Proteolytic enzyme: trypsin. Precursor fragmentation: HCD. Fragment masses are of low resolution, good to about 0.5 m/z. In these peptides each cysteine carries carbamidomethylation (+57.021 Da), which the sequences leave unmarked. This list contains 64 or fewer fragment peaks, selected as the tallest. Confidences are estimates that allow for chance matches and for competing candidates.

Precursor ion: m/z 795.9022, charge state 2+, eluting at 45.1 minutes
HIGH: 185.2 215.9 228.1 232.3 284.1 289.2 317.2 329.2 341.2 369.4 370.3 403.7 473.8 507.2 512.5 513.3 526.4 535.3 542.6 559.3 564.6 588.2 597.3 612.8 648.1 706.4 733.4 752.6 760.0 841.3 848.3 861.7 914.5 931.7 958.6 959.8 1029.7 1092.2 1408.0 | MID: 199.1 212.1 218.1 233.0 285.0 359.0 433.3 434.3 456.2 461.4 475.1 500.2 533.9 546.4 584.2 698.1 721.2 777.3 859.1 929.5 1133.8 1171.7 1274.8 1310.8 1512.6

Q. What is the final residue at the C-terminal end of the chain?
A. Lysine (K)

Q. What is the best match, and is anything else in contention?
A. ASGTSASAPADSTLNLK
Confidence: 0.99
Other candidates: -

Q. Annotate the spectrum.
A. 215.9 -> b3; 289.2 -> a4; 317.2 -> b4; 475.1 -> b6; 588.2 -> y5; 861.7 -> y8; 958.6 -> y9; 959.8 -> y9 isotope; 1029.7 -> y10; 1274.8 -> y13